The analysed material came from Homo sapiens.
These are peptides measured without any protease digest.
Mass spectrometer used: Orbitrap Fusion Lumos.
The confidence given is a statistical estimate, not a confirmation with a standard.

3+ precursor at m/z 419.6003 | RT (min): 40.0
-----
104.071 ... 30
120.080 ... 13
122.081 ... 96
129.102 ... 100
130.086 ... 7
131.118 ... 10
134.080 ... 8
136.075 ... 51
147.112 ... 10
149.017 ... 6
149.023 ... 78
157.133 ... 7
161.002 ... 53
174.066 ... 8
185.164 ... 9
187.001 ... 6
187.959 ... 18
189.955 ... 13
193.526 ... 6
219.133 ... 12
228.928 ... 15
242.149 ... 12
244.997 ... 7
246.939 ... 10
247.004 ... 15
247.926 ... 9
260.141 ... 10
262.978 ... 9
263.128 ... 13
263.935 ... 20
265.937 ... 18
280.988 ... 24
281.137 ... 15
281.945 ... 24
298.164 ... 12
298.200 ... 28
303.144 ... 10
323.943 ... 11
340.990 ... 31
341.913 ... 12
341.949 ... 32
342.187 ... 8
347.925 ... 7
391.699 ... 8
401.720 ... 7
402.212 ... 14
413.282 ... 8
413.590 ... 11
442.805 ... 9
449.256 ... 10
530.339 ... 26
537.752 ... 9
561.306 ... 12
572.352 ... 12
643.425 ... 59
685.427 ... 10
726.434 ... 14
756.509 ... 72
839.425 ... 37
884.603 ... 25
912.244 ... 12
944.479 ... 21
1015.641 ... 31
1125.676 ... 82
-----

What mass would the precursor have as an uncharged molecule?
(m/z − 1.00728) × 3 = 1255.779 Da.

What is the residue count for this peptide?
10 amino acid residues.

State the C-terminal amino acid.
Residue: lysine (K).

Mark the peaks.
y1+: 147.112
y4+: 530.339
y5+: 643.425
y6+: 756.509
y7+: 884.603
y7++: 442.805
y8+: 1015.641
y9++: 572.352
b2+: 242.149
y1-H2O+: 129.102
y1-NH3+: 130.086
prec-H2O+++: 413.590

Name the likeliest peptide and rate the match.
IQMKIILRNK
Reliability: very strong

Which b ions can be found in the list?
b2.

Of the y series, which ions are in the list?
y1, y4, y5, y6, y7, y8 and y9.

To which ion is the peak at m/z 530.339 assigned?
m/z 530.339 is labelled y4+, which refers to the last 4 residues (LRNK), charge 1+.

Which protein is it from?
Palmitoyltransferase ZDHHC6 (ZDHHC6, Q9H6R6), residues 226 to 235.